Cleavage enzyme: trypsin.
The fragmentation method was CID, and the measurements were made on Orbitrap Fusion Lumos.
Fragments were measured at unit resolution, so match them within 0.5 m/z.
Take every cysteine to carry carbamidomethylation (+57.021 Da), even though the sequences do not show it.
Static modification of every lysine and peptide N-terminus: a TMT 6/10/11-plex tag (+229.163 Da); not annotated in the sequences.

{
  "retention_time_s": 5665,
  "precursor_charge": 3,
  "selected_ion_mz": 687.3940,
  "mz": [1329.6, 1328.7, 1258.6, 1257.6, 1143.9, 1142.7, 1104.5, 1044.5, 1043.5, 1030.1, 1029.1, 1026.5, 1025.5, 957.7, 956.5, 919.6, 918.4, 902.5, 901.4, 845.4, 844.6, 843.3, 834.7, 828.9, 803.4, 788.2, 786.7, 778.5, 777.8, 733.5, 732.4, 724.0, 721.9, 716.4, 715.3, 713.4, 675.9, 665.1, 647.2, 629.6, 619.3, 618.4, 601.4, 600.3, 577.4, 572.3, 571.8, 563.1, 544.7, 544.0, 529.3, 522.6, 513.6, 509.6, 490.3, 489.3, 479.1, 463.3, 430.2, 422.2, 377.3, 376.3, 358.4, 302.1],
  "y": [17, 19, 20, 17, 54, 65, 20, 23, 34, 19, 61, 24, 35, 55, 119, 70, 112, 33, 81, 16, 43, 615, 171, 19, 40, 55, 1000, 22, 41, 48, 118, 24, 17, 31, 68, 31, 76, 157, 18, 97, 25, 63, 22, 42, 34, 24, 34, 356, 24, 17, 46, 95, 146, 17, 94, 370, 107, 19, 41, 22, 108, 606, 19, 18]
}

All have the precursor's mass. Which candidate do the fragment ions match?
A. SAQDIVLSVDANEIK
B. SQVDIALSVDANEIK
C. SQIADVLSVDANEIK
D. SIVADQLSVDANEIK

Option D. Matching the b and y ions to the spectrum gives 15 for A, 15 for B, 16 for C and 18 for D.

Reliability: 0.99
What each peak is:
- 786.7: b13 2+
- 843.3: b6 or b14 2+
- 376.3: y1
- 489.3: y2
- 563.1: b9-H2O 2+
- 665.1: b11 2+
- 513.6: b8-H2O 2+
- 956.5: b7
- 732.4: y4
- 918.4: y6
- 377.3: y1 M+1
- 479.1: b7 2+
- 629.6: b10 2+
- 522.6: b8 2+
- 490.3: y2 M+1
- 901.4: y6-NH3
- 919.6: y6 M+1
- 1142.7: b9
- 618.4: y3
- 957.7: b7 M+1
- 1143.9: b9 M+1
- 733.5: y4 M+1
- 529.3: b3
- 430.2: b2
- 803.4: y5
- 1025.5: b8-H2O
- 571.8: b9 2+
- 1043.5: b8
- 902.5: y6-NH3 M+1
- 619.3: y3 M+1
- 1026.5: b8-H2O M+1
- 1044.5: b8 M+1
- 1104.5: y8
- 1328.7: b11
- 1257.6: b10
- 1329.6: b11 M+1